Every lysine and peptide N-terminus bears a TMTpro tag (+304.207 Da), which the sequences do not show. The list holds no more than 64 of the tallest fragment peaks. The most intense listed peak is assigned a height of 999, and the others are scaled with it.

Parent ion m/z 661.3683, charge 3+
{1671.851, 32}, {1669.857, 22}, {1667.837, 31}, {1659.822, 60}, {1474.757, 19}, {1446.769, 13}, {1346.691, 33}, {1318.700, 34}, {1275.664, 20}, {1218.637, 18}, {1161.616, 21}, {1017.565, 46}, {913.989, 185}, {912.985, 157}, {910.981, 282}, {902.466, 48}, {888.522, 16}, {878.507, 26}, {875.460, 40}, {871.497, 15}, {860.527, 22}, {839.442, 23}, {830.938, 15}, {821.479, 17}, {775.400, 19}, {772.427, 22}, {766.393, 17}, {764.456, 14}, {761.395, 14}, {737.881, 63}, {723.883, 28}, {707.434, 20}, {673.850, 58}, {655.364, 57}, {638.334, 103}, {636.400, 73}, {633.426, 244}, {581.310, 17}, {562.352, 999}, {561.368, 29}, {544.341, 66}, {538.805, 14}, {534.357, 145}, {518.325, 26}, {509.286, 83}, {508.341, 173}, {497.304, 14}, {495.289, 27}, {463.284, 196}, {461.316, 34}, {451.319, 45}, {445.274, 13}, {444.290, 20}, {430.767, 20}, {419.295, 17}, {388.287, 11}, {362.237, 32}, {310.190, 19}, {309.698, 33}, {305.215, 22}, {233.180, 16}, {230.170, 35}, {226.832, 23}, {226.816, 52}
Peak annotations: {"y1+ +K": 451.32, "y2+ +G": 508.34, "y3+ +Q": 636.40, "y4+ +A": 707.43, "y5+ +G": 764.46, "y6+ +G": 821.48, "y7+ +G": 878.51, "y14++": 761.40, "b1+ +R": 461.32, "b6+": 888.52, "b7+ +E": 1017.57, "b7++": 509.29, "b9+ +SG": 1161.62, "b9++": 581.31, "b10+ +G": 1218.64, "b11+ +G": 1275.66, "b11++": 638.33, "b12+ +A": 1346.69, "b12++": 673.85, "b13+ +Q": 1474.76, "b13++": 737.88, "b14++ +G": 766.39, "y3-NH3++": 310.19, "b5-NH3+": 772.43, "b6-NH3+": 871.50, "a6+": 860.53, "a12+": 1318.70, "a13+": 1446.77, "precursor-H2O+++": 655.36, "intact tag": 305.22}
Assignment: RPSSGVESGGGAQGK (0.99)
Chemical formula: C70[13C]14H142N22[15N]4O28; Calculated monoisotopic mass: 1981.0838 Da; Cleavages seen: 10 of 14; Taxon: Bdellovibrio bacteriovorus; Precursor neutral mass: 1981.083 Da; Stretches of unproven order: P2-V6

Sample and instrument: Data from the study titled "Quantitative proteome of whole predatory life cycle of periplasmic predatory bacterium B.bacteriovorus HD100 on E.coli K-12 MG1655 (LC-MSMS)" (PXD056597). The analysed material came from Bdellovibrio bacteriovorus HD100. Conditions of this sample: strain: HD100 and K-12 MG1655; material: cell pellet; genotype: wild type; medium: Ca/HEPES buffer. Proteolysis was carried out with trypsin. What were the spectra measured on? Orbitrap Fusion Lumos.